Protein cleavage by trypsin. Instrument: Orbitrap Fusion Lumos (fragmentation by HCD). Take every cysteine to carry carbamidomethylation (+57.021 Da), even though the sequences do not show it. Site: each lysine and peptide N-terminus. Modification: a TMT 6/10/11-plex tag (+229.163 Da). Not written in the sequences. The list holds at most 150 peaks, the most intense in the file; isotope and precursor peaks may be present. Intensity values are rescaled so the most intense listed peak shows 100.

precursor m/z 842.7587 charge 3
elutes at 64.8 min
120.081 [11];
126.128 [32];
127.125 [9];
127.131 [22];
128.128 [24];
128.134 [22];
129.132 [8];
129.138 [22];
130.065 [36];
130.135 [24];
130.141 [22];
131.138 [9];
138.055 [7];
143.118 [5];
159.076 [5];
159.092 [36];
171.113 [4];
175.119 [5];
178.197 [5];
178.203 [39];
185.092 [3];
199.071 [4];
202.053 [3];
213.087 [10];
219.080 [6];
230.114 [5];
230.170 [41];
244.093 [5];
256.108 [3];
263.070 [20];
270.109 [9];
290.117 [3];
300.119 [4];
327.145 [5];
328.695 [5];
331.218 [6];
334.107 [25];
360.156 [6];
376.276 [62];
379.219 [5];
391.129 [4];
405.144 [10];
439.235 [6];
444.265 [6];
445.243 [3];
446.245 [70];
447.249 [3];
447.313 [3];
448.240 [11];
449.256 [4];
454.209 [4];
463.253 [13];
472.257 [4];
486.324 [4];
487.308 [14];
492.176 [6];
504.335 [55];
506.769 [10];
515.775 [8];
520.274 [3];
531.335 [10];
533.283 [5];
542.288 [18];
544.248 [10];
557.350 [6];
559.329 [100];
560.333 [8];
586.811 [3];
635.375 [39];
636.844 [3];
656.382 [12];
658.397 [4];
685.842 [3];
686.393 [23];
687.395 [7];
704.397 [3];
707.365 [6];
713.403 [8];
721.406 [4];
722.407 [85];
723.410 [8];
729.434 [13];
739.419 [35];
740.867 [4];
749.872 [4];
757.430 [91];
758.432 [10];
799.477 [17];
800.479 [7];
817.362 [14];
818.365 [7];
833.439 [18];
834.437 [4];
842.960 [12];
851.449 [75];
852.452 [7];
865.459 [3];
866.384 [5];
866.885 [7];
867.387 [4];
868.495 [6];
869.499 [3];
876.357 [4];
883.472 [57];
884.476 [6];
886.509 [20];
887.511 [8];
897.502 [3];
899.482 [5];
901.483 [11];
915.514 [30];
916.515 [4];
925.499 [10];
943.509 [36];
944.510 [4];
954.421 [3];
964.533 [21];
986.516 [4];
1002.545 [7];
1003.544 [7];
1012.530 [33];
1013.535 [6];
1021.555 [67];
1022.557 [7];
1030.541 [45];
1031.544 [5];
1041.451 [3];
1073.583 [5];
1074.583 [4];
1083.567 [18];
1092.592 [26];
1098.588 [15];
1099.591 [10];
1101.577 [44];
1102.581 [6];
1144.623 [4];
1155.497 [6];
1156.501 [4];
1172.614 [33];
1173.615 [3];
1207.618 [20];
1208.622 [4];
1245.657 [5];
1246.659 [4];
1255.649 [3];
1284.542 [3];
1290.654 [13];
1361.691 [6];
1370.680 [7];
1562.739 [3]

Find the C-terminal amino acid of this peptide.
K = lysine.

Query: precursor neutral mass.
First m/z − 1.00728, then × 3: 2525.254 Da.

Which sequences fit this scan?
TDLPTWSAAM[+15.9949]DAGLESMQK
ID confidence: firm, 99%

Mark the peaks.
376.276  y1
504.335  y2
635.375  y3
722.407  y4
851.449  y5
964.533  y6
1021.555  y7
1092.592  y8
1207.618  y9
331.218  b1
446.245  b2
559.329  b3
656.382  b4
757.430  b5
943.509  b6
1030.541  b7
1101.577  b8
1172.614  b9
1562.739  b13
486.324  y2-H2O
487.308  y2-NH3
704.397  y4-H2O
833.439  y5-H2O
1290.654  y10-CH4SO
1361.691  y11-CH4SO
739.419  b5-H2O
925.499  b6-H2O
1012.530  b7-H2O
1083.567  b8-H2O
1255.649  b10-CH4SO
1370.680  b11-CH4SO
531.335  a3
729.434  a5
915.514  a6
1002.545  a7
1073.583  a8
1144.623  a9
143.118  internal GL-CO
159.076  internal SA
171.113  internal GL
219.080  internal AM[+15.9949]
230.114  internal SAA
244.093  internal DAG
263.070  internal M[+15.9949]D
290.117  internal AAM[+15.9949]
334.107  internal AM[+15.9949]D
391.129  internal M[+15.9949]DAG
405.144  internal AAM[+15.9949]D
159.092  imm(W)
230.170  tag ion
126.128  reporter
127.125  reporter
127.131  reporter
128.128  reporter
128.134  reporter
129.132  reporter
129.138  reporter
130.135  reporter
130.141  reporter
131.138  reporter
447.249  b2 isotope
560.333  b3 isotope
723.410  y4 isotope
758.432  b5 isotope
834.437  y5-H2O isotope
852.452  y5 isotope
916.515  a6 isotope
944.510  b6 isotope
1003.544  a7 isotope
1013.535  b7-H2O isotope
1022.557  y7 isotope
1031.544  b7 isotope
1074.583  a8 isotope
1102.581  b8 isotope
1173.615  b9 isotope
1208.622  y9 isotope

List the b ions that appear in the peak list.
b1, b2, b3, b4, b5, b6, b7, b8, b9 and b13.